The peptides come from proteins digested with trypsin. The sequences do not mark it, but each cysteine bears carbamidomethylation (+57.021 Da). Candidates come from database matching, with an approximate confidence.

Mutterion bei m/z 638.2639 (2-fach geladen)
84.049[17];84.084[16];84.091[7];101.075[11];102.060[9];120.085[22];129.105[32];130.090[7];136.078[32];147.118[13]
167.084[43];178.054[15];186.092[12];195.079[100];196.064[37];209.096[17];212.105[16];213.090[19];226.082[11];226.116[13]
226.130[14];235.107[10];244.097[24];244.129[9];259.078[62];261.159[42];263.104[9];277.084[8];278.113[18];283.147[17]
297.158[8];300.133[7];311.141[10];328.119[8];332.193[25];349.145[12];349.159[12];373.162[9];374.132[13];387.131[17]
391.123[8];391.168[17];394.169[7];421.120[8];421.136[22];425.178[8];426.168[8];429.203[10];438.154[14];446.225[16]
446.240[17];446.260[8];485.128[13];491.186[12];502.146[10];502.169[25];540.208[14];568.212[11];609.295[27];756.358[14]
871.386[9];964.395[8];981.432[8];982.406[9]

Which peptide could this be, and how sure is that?
EM[+15.9949]QDFYNANK
Confidence: 0.99
Next best: -

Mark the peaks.
Imm-Y at 136.078, y2-NH3+ at 244.129, b2-H2O+ at 259.078, y2+ at 261.159, b2+ at 277.084, y3+ at 332.193, b3-H2O+ at 387.131, internal FYN at 425.178, internal DFY at 426.168, y4-NH3+ at 429.203, y4+ at 446.240, b4-H2O+ at 502.169, internal DFYN at 540.208, y5+ at 609.295, y6+ at 756.358, y7+ at 871.386, y8-H2O+ at 981.432